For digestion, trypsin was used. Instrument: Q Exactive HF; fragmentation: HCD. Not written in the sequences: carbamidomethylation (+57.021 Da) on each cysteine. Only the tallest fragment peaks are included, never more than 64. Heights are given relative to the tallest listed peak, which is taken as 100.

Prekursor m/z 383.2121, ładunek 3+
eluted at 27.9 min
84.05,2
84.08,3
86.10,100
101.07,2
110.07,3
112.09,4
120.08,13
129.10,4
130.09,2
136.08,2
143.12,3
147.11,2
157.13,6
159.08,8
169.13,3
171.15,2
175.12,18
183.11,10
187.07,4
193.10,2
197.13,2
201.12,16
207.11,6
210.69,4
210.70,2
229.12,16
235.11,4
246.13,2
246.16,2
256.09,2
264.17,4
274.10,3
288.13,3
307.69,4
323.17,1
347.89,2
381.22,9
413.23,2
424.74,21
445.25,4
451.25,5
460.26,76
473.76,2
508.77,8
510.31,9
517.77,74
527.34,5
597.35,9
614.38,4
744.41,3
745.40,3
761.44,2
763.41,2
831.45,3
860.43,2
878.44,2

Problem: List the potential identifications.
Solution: LDASFSPVRR
Conf.: high

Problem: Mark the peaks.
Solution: 175.12 is y1+, 527.34 is y4+, 264.17 is y4++, 614.38 is y5+, 307.69 is y5++, 761.44 is y6+, 381.22 is y6++, 424.74 is y7++, 460.26 is y8++, 517.77 is y9++, 229.12 is b2+, 510.31 is y4-NH3+, 597.35 is y5-NH3+, 744.41 is y6-NH3+, 831.45 is y7-NH3+, 451.25 is y8-H2O++, 508.77 is y9-H2O++, 201.12 is a2+, 159.08 is internal AS, 169.13 is internal PV-CO, 187.07 is internal DA, 197.13 is internal PV, 207.11 is internal SF-CO, 235.11 is internal SF, 256.09 is internal DAS-H2O, 274.10 is internal DAS, 86.10 is imm(L/I), 112.09 is imm(R-NH3), 120.08 is imm(F)

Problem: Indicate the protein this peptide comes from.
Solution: DNA-directed RNA polymerase subunit alpha (rpoA, Q0K645), residues 169 to 178.